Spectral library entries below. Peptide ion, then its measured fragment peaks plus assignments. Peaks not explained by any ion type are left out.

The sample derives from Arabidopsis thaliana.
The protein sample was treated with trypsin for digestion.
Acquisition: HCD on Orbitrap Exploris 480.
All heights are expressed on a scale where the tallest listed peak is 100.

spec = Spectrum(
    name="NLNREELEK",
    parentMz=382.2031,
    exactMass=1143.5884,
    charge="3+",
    masses=np.array([129.103, 130.087, 147.113, 200.140, 211.109, 258.146, 276.156, 389.240, 402.217, 450.235, 450.729, 459.239, 515.782, 529.238]),
    heights=np.array([100, 77, 83, 51, 13, 42, 27, 15, 13, 11, 17, 63, 25, 23]),
    ann=["y1-H2O", "y1-NH3", "y1", "a2", "b2-NH3", "y2-H2O", "y2", "y3", "y6++", "y7-H2O++", "y7-NH3++", "y7++", "y8++", "NREE internal"]
)
Conf.: very strong, 99%

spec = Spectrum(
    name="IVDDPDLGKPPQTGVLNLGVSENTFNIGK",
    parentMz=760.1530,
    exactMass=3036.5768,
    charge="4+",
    masses=np.array([120.081, 129.102, 147.113, 157.098, 185.165, 186.124, 187.108, 189.087, 200.140, 204.135, 213.088, 213.160, 217.083, 228.135, 317.219, 326.172, 328.187, 330.131, 431.262, 432.174, 443.142, 443.215, 477.210, 511.287, 578.332, 580.308, 655.294, 679.378, 717.371, 766.903, 768.379, 776.398, 793.422, 823.446, 825.397, 880.466, 922.463, 937.011, 953.498, 965.523, 991.489, 992.471, 1009.497, 1108.563, 1148.562, 1165.587]),
    heights=np.array([15, 58, 16, 8, 94, 24, 10, 16, 12, 49, 22, 58, 19, 30, 19, 12, 13, 10, 32, 8, 8, 31, 8, 18, 26, 11, 13, 20, 20, 25, 22, 11, 56, 13, 12, 18, 29, 8, 16, 8, 12, 11, 100, 13, 12, 35]),
    ann=["imm(F)", "y1-H2O", "y1", "GV internal", "a2", "y2-H2O", "y2-NH3", "SE-CO internal", "LN-CO internal", "y2", "DP internal", "b2", "SE internal", "LN internal", "y3", "PDL internal", "b3", "VDD internal", "y4", "SENT internal", "DDPD internal", "b4", "NTFN internal", "PDLGK internal", "y5", "PPQTGV internal", "b6", "y6", "b14++", "b15++", "b7", "y7-NH3", "y7", "b16++", "b8", "b17++", "y8", "b18++", "b9", "b19++", "y9-H2O", "y9-NH3", "y9", "y10", "y11-NH3", "y11"]
)
Conf.: very strong, 99%

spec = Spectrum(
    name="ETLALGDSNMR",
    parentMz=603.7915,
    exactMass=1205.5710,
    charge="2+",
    masses=np.array([157.134, 175.119, 185.129, 187.145, 203.103, 213.088, 215.139, 231.098, 286.176, 289.135, 326.172, 344.183, 396.688, 397.209, 415.220, 507.235, 622.263, 662.258, 679.284, 792.369, 863.406, 976.490]),
    heights=np.array([9, 6, 7, 5, 8, 24, 3, 13, 3, 2, 37, 12, 3, 14, 9, 30, 11, 4, 100, 69, 56, 16]),
    ann=["LA-CO internal", "y1", "LA internal", "TL-CO internal", "a2", "b2-H2O", "TL internal", "b2", "TLA internal", "y2-NH3", "b3-H2O", "b3", "y7++", "b4-H2O", "b4", "y4", "y5", "y6-NH3", "y6", "y7", "y8", "y9"]
)
Conf.: very strong, 99%

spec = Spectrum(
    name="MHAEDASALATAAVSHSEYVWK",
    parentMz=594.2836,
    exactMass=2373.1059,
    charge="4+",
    masses=np.array([129.103, 130.087, 136.076, 145.097, 147.113, 155.082, 157.134, 159.092, 173.093, 185.129, 225.099, 226.119, 244.130, 269.107, 315.165, 333.193, 340.145, 343.198, 362.641, 398.159, 432.261, 469.187, 474.733, 518.250, 567.784, 584.214, 603.302, 627.258, 638.821, 655.252, 680.340, 689.345, 715.858, 724.274, 724.364, 724.864, 742.283, 772.400, 781.405, 785.324, 795.310, 811.401, 813.321, 926.406, 948.460, 1017.471, 1035.491, 1134.560, 1205.599, 1276.634]),
    heights=np.array([21, 19, 9, 22, 39, 11, 20, 47, 23, 15, 7, 23, 29, 36, 15, 54, 15, 6, 17, 20, 7, 8, 11, 20, 16, 25, 39, 7, 36, 37, 7, 55, 26, 77, 6, 51, 36, 8, 9, 9, 64, 30, 100, 19, 25, 12, 66, 19, 12, 8]),
    ann=["y1-H2O", "y1-NH3", "imm(Y)", "AT-CO internal", "y1", "AT-H2O internal", "AL-CO internal", "imm(W)", "AT internal", "AL internal", "SH internal", "ATA-H2O internal", "ATA internal", "b2", "ATAA internal", "y2", "b3", "ASAL internal", "b7-H2O++", "b8-H2O++", "y3", "b4", "y7++", "y8++", "y9++", "b5", "y10++", "a6", "y11++", "b6", "y12-H2O++", "y12++", "y13-H2O++", "b7-H2O", "y5", "y13++", "b7", "y14-H2O++", "y14++", "a8", "b8-H2O", "y6", "b8", "b9", "y7", "y8-H2O", "y8", "y9", "y10", "y11"]
)
Conf.: very strong, 99%